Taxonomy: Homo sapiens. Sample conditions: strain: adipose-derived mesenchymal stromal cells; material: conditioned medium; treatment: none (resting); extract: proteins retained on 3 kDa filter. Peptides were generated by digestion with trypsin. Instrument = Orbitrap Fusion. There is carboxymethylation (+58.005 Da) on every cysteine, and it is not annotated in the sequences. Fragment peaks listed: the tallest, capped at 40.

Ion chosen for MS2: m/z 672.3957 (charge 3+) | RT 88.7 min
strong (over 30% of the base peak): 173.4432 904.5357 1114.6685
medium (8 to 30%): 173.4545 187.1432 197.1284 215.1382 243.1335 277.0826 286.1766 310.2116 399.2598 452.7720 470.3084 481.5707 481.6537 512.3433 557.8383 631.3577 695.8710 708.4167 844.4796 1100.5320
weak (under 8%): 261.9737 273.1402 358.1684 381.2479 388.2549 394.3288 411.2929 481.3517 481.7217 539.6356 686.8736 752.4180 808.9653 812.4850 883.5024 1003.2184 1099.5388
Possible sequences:
1. ITIALLEM(+15.99)PLPVTHPVVR: very strong, 99%
Modified residues: oxidation on M8 | Calculated mass: 2014.1649 Da | Backbone bonds with an ion: 10 of 17 | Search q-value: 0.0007 | Neutral mass: 2014.165 Da | Peptide ends: one end was not made by the enzyme | Stretches of unproven order: I1-T2, P9-L10, P11-V12, T13-H14, P15-R18
Peak identities: y4 at 470.31, y6 +TH at 708.42, y8 +PV at 904.54, y8++ at 452.77, y10 +PL at 1114.67, y10++ at 557.84, y11++ +M(+15.99) at 631.36, y12++ +E at 695.87, y13++ +L at 752.42, y14++ +L at 808.97, y15++ +A at 844.48, b2 +IT at 215.14, b4 +IA at 399.26, b5 +L at 512.34, y12-H2O++ at 686.87, y15-CH4SO++ at 812.49, b2-H2O at 197.13, b3-H2O at 310.21, b4-H2O at 381.25, b8-H2O at 883.50, a2 at 187.14, int LE at 243.13, int EM(+15.99) at 277.08, int TIA at 286.18, int IALL at 411.29